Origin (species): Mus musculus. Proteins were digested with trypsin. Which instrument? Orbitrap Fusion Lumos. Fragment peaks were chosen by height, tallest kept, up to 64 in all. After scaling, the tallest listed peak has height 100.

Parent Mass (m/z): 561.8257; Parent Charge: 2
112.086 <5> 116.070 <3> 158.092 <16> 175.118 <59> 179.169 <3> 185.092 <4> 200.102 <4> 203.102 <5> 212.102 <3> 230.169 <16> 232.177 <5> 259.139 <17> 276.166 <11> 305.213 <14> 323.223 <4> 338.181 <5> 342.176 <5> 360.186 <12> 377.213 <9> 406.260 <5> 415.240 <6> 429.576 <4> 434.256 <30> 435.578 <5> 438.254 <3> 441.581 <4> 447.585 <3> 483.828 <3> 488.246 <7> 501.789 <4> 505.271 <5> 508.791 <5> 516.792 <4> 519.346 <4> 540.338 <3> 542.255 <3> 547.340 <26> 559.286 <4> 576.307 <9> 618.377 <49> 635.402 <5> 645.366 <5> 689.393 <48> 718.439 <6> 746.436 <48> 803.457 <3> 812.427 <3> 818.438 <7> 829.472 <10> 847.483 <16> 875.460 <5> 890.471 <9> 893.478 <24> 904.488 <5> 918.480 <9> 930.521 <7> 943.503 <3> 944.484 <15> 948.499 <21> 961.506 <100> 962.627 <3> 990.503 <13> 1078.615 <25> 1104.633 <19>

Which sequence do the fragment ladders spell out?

The neutral mass calculated from the precursor m/z 561.8257 and charge 2+ is 1121.637 Da.

The y series goes from the C-terminus, and its starting value is water plus a proton (19.018):
y1 175.118: +156.100 = R
y2 276.166: +101.048 = T
y3 377.213: +101.047 = T
y4 505.271: +128.058 = Q
y5 576.307: +71.036 = A
y6 689.393: +113.086 = L/I
Delta mass, final y ion to intact peptide (MH+): 433.25 = E with the terminal +304.21

b-ion ladder, read starting at the N-terminus, from a single proton (1.007):
b1 434.256: +433.249 = E with the terminal +304.21
b2 547.340: +113.084 = L/I
b3 618.377: +71.037 = A
b4 746.436: +128.059 = Q
b5 847.483: +101.047 = T
Interval from the last b ion to the full peptide (MH+ less H2O): 257.15 = tentatively R + T, order unknown

The matched sequence, (+304.21)-ELAQTTR, has a theoretical mass of 1121.637 Da. Note that the steps do not separate L from I.

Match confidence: firm, 99%
Fragment assignments: 175.118 (y1); 276.166 (y2); 377.213 (y3); 505.271 (y4); 576.307 (y5); 689.393 (y6); 434.256 (b1); 547.340 (b2); 618.377 (b3); 746.436 (b4); 847.483 (b5); 158.092 (y1-NH3); 259.139 (y2-NH3); 360.186 (y3-NH3); 488.246 (y4-NH3); 559.286 (y5-NH3); 829.472 (b5-H2O); 930.521 (b6-H2O); 406.260 (a1); 519.346 (a2); 718.439 (a4); 185.092 (TT-H2O internal); 200.102 (AQ internal); 203.102 (TT internal); 112.086 (Imm-R-NH3); 305.213 (cleaved tag)